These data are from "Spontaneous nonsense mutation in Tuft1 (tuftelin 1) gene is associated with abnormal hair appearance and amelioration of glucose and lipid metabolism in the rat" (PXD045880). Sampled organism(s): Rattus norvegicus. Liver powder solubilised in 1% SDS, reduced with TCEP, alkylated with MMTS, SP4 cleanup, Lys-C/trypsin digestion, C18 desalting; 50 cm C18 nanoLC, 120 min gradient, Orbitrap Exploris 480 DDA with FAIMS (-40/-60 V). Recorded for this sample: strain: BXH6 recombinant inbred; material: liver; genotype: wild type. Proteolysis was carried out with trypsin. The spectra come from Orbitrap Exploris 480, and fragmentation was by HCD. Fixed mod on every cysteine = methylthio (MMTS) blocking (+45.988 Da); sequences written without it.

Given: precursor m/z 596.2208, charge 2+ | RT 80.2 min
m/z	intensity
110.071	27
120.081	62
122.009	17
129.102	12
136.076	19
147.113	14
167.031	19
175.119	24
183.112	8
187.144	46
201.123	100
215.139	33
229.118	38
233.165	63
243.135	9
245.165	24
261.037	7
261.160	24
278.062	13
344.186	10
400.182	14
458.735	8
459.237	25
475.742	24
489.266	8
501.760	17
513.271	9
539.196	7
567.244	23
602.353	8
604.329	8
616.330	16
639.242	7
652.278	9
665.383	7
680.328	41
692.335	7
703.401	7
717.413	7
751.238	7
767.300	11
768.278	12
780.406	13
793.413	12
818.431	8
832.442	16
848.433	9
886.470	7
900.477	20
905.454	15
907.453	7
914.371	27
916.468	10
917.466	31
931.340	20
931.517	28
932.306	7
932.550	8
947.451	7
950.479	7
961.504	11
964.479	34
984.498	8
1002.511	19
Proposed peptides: {"CQFDINECK": 0.90}
Modifications: only the fixed ones | Precursor mass error: +3.5 ppm | Bonds covered: 4 of 8 | Measured neutral mass: 1190.427 Da | Residues the ladder does not order: C1-Q2, F3-D4, N6-C8
Assigned peaks: 120.08 imm. F, 914.37 y7, 122.01 a1, 147.11 y1, 278.06 b2, 129.10 y1-H2O, 652.28 y5, 539.20 y4, 261.04 b2-NH3
Likely co-fragmented peptide: DIGNIISDAM(ox)K [z=2] - 229.12 b2, 400.18 b4, 567.24 y5, 680.33 y6, 793.41 y7, 907.45 y8, 964.48 y9